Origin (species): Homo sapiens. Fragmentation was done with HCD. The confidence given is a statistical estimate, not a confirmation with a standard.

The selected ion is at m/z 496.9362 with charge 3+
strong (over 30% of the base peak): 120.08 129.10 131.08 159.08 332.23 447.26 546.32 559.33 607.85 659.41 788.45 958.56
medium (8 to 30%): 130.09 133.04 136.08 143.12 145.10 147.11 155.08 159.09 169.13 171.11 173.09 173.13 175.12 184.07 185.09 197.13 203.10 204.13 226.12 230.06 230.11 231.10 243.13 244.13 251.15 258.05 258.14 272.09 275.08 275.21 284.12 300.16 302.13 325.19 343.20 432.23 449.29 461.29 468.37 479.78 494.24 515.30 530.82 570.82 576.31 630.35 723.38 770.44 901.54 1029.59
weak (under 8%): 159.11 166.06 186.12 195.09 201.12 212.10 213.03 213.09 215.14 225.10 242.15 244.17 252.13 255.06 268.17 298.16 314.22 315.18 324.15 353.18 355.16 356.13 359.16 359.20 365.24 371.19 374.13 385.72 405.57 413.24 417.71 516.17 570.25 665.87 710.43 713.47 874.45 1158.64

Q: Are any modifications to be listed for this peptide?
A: No modifications to list.

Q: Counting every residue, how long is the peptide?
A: 15 residues.

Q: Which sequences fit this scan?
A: SAATEAGLELVDKGK (prob. 0.99)

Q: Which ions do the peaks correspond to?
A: 131.08 is a(2) | 129.10 is y(1)-18 | 159.08 is b(2) | 447.26 is y(4) | 546.32 is y(5) | 659.41 is y(6) | 332.23 is y(3) | 788.45 is y(7) | 958.56 is y(9) | 147.11 is y(1) | 1029.59 is y(10) | 284.12 is internal-ATE-18 | 130.09 is y(1)-17 | 204.13 is y(2) | 244.13 is internal-AAT | 226.12 is internal-AAT-18 | 302.13 is internal-ATE | 515.30 is y(10)^2 | 230.11 is b(3) | 570.82 is y(11)-18^2 | 770.44 is y(7)-18 | 300.16 is internal-GLE | 901.54 is y(8) | 479.78 is y(9)^2 | 630.35 is y(12)^2 | 343.20 is internal-VDK | 1158.64 is y(11) | 371.19 is internal-EAGL | 186.12 is y(2)-18 | 242.15 is internal-AGL | 385.72 is y(7)-18^2 | 570.25 is b(7)-18 | 413.24 is internal-GLEL | 665.87 is y(13)^2 | 314.22 is y(3)-18 | 212.10 is b(3)-18 | 359.16 is internal-TEAG

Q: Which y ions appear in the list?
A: y1, y2, y3, y4, y5, y6, y7, y8, y9, y10, y11, y12 and y13.

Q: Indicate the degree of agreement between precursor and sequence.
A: Computed m/z 496.9350, giving +2.4 ppm error.